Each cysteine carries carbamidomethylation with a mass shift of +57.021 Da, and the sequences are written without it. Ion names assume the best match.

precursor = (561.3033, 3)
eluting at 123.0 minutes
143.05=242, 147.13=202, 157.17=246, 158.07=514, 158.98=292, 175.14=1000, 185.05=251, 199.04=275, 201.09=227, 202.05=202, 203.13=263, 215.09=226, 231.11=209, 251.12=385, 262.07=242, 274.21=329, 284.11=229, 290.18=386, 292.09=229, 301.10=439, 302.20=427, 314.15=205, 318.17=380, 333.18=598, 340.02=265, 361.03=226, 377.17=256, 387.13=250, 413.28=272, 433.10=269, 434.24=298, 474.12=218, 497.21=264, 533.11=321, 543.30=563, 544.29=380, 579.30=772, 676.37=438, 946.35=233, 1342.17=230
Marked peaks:
* 175.14 = y1
* 274.21 = y2
* 579.30 = b5
* 290.18 = b5++
* 157.17 = y1-H2O
* 158.07 = y1-NH3
* 333.18 = b3-H2O
* 676.37 = b6 or y6
Likeliest peptide: RHGLDPAQMALAFVR - 90%
Modified residues: none
Chemical formula: C74H120N24O19S
Precursor error: -0.1 ppm
Share of listed intensity explained: 32%
Source protein: Protein tas (tas, P0A9T4)
Observed mass: 1680.888 Da

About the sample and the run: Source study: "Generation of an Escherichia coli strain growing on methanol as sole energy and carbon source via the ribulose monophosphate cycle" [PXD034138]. The biological material was derived from Escherichia coli. Sample conditions: material: cells. The peptides come from proteins digested with trypsin. The measurements were made on Orbitrap Fusion Lumos. Fragment masses are of low resolution, good to about 0.5 m/z.